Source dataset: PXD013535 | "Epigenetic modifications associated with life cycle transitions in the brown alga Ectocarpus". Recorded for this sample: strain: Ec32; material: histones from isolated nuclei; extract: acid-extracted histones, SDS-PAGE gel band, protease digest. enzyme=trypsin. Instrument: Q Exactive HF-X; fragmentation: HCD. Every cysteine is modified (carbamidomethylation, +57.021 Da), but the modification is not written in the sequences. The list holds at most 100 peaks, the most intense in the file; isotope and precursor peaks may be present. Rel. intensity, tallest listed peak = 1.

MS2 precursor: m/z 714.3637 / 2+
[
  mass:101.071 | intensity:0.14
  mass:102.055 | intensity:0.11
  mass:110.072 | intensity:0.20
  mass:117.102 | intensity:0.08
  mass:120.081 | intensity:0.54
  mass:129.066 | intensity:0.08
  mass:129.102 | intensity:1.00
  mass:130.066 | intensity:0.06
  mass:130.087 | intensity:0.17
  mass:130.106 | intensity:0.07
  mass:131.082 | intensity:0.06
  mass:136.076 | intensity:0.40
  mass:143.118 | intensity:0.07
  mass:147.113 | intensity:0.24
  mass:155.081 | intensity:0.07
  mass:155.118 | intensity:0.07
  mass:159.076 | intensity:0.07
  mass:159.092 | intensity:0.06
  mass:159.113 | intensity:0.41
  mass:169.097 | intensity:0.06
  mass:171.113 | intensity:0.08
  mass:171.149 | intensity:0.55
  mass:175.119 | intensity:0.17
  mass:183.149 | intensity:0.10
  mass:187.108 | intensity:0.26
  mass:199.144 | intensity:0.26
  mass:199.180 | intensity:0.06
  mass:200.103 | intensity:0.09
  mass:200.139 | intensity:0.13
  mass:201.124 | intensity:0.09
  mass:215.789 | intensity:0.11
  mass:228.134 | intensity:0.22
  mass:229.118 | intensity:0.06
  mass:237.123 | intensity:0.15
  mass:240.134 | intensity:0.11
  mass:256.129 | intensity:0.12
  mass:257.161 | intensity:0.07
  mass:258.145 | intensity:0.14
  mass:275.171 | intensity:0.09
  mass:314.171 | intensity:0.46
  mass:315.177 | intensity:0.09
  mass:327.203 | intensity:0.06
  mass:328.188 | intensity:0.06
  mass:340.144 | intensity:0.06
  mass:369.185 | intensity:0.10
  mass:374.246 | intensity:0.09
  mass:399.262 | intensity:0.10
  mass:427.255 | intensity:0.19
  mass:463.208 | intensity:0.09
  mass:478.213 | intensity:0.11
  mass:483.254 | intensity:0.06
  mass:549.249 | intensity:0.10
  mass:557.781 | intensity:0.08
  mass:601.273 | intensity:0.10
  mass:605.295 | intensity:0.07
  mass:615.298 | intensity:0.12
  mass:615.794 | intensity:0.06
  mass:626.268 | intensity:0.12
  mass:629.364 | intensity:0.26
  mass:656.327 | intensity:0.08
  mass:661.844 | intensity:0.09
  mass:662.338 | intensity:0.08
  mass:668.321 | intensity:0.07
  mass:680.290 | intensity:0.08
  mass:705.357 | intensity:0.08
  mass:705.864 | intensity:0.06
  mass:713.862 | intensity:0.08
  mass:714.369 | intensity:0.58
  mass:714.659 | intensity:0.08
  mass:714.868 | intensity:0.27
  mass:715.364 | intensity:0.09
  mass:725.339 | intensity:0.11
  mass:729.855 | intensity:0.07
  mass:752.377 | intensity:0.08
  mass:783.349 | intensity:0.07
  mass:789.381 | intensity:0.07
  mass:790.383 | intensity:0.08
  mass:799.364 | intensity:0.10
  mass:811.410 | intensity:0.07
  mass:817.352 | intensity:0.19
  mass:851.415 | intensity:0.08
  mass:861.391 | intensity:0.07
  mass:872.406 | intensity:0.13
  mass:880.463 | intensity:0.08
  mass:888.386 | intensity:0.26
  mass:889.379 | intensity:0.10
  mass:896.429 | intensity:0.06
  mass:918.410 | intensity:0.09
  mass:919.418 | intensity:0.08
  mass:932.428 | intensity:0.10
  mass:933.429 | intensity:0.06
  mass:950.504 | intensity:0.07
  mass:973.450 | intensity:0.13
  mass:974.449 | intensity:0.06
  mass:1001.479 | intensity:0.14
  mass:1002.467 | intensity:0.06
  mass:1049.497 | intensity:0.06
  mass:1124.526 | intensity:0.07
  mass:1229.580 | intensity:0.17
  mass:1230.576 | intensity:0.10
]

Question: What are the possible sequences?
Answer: VVDLIAHMAKEDS (99%)

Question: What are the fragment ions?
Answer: a2 (171.149) | b3 (314.171) | y8 (888.386) | b2 (199.144) | imm H (110.072) | b4 (427.255) | y7 (817.352) | y11 (1229.580) | y9 (1001.479) | y11(2+) (615.298) | y4 (478.213) | imm E (102.055) | a4 (399.262) | y5 (549.249) | y11+i (1230.576) | b12(2+) (661.844) | b3+i (315.177) | y6 (680.290) | parent-18(2+) (705.357) | y10(2+) (557.781) | b9 (950.504) | parent-18(2+)+i (705.864) | int(VDL) (328.188) | int(AHM) (340.144) | y11(2+)+i (615.794)

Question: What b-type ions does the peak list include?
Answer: b2, b3, b4, b9 and b12.

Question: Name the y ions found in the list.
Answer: y4, y5, y6, y7, y8, y9, y10 and y11.